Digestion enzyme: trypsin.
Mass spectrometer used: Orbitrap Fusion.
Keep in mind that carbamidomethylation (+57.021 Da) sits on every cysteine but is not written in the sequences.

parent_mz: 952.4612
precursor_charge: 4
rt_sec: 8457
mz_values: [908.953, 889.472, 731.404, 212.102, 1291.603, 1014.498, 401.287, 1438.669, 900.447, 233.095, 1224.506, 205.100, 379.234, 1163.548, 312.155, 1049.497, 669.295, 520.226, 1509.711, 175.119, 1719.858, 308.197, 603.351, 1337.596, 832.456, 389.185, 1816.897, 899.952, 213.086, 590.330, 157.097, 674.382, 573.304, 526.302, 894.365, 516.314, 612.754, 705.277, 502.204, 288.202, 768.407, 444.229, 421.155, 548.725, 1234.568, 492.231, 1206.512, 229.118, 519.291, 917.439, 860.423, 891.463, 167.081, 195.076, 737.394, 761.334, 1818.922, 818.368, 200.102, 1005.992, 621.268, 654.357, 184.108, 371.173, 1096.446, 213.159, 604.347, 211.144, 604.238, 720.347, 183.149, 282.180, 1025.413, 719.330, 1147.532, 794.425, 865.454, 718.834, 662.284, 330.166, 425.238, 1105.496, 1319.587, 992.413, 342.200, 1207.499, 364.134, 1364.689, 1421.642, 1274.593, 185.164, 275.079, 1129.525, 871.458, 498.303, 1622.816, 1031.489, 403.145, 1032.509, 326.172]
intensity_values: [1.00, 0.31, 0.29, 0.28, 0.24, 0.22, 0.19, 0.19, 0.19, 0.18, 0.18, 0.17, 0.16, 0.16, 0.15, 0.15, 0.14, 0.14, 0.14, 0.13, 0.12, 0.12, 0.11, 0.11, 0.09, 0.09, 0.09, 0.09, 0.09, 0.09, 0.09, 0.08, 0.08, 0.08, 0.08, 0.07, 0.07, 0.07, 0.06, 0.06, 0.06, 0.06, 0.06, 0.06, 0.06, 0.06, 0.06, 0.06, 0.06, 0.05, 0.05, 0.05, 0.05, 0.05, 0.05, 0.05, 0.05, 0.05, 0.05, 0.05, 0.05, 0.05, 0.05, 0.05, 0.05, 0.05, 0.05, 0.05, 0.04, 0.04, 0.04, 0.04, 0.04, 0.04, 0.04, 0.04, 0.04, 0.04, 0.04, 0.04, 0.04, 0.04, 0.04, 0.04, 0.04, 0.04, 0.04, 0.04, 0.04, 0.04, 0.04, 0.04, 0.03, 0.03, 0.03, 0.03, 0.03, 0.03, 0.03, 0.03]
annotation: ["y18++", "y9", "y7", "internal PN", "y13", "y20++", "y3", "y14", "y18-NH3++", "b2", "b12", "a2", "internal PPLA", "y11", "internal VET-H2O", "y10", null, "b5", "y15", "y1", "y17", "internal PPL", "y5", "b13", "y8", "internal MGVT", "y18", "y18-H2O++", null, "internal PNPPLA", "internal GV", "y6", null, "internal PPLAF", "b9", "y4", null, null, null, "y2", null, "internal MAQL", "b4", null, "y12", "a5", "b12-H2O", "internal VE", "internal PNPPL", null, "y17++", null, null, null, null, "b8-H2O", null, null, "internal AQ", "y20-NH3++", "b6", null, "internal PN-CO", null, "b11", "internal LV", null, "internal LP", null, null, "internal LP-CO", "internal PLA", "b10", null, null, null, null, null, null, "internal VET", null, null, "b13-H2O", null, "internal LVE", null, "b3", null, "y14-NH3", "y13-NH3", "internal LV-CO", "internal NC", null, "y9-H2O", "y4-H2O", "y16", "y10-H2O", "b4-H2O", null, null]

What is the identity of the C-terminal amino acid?
The residue is arginine (R).

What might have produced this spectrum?
1. TMMGVTSADMAQLVETLPNPPLAFGANCGTGASDILR, probability 99%